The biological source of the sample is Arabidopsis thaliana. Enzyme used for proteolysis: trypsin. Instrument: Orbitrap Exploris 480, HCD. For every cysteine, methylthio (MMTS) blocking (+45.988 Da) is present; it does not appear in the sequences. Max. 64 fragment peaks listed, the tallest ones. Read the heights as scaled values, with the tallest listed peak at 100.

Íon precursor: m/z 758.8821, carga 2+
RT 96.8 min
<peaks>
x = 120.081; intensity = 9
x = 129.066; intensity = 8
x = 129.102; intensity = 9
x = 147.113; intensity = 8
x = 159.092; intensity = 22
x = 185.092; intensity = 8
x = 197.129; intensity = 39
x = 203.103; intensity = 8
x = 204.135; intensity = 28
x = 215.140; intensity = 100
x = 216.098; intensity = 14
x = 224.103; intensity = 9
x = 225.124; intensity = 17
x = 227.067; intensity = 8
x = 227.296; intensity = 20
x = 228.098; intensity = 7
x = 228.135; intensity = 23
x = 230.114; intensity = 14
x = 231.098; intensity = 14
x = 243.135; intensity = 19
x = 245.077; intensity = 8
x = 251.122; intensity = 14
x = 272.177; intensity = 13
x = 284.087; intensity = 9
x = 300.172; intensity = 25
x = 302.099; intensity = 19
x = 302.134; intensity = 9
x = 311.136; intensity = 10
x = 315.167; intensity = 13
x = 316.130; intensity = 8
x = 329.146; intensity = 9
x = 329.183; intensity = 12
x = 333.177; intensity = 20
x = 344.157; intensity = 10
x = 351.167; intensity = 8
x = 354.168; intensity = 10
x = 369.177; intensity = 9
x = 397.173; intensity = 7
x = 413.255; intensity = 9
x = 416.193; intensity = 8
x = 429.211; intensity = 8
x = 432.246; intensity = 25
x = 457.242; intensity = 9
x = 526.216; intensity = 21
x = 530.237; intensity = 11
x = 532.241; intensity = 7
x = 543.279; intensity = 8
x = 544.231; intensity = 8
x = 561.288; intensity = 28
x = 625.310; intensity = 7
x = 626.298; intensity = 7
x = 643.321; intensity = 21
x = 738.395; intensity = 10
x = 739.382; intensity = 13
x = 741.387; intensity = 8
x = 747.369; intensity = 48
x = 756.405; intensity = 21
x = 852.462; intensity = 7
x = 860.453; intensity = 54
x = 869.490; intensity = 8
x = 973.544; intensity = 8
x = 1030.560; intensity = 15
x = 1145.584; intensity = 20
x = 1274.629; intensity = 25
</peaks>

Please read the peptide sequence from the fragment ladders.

Converting the precursor at m/z 758.8821 (2+) to neutral mass gives 1515.750 Da.

y series, read from the C-terminus, starting from water plus a proton (19.018):
y1 147.113: +128.095 = K
y2 204.135: +57.022 = G
y3 333.177: +129.042 = E
y4 432.246: +99.069 = V
y5 561.288: +129.042 = E
y6 747.369: +186.081 = W
y7 860.453: +113.084 = L/I
y8 973.544: +113.091 = L/I
y9 1030.560: +57.016 = G
y10 1145.584: +115.024 = a gap consistent with D
y11 1274.629: +129.045 = E
Step from the last y ion to MH+: 242.13 = a gap, perhaps E + L/I, or K + N

b series, reading in from the N-terminus, initial value a proton (1.007):
b2 243.135: +242.128 = a gap, perhaps E + L/I, or K + N
b(n) 544.231: +301.096 = a gap, perhaps D + W

These singly charged ions give only part of the sequence: {242.128}E{115.024}GLLWEVEGK. Read L as L or I.

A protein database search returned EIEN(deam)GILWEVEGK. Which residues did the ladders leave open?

The gap of 242.128 is EI, calculated 242.127.
The gap of 115.024 is N(deam), calculated 115.027.
The peptide's calculated mass is 1515.746 Da.

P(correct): 99%
Fragment matches: {"215.14": "a2", "860.45": "y7", "747.37": "y6", "204.14": "y2", "561.29": "y5", "300.17": "int(LW)", "1274.63": "y11", "432.25": "y4", "159.09": "imm. W", "526.22": "b5-H2O", "1145.58": "y10", "333.18": "y3", "302.10": "int(EN(deam)G)", "243.14": "b2", "225.12": "b2-H2O", "1030.56": "y9", "315.17": "y3-H2O", "272.18": "int(LW-CO)", "354.17": "b3-H2O", "129.10": "y1-H2O", "413.26": "int(ILW)", "284.09": "int(EN(deam)G-H2O)", "429.21": "int(LWE)", "973.54": "y8", "544.23": "b5", "147.11": "y1", "543.28": "y5-H2O", "245.08": "int(EN(deam))", "316.13": "int(WE)", "227.07": "int(EN(deam)-H2O)"}